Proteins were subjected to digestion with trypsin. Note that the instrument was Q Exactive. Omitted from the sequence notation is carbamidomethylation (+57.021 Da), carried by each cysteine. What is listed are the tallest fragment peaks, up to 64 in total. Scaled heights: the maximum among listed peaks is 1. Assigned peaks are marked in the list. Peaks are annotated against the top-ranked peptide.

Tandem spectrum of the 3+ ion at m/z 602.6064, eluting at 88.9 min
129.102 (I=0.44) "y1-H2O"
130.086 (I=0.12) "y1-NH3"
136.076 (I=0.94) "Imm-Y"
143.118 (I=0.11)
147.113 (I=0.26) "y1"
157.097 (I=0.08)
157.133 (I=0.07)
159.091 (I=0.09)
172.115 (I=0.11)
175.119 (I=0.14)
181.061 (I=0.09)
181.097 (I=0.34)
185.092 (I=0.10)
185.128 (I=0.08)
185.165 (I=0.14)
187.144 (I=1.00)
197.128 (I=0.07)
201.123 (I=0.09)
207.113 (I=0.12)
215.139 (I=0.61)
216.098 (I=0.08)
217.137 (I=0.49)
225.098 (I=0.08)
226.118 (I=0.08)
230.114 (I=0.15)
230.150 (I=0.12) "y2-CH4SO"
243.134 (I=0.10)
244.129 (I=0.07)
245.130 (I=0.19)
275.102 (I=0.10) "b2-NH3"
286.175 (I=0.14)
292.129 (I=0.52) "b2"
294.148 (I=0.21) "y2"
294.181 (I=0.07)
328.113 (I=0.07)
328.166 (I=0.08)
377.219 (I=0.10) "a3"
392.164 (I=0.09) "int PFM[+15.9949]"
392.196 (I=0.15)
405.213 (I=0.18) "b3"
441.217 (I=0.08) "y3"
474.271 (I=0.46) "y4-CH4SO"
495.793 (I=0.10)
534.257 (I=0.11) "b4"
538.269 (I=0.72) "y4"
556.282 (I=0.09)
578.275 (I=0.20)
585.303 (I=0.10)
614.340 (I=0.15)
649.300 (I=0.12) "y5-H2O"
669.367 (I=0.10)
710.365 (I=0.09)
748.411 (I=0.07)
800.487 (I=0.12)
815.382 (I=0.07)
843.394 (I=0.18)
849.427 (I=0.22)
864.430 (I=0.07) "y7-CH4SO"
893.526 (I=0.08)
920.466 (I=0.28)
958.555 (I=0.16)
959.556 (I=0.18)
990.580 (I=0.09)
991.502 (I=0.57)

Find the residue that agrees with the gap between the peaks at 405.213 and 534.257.
Observed difference: 129.044. Matching residue: glutamate (E). Residue mass: 129.043.

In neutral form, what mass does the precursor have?
1804.797 Da, obtained as 3 × (m/z − 1.00728).

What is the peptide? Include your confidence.
YQLESQENFEPFM[+15.9949]K
Estimated confidence: 99%

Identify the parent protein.
Fatty acid-binding protein, liver-type (LOC127375274, A0A8C4E6M4), residues 7 to 20; the same sequence is also encoded elsewhere (other genes: 1).

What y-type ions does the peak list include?
y1, y2, y3 and y4.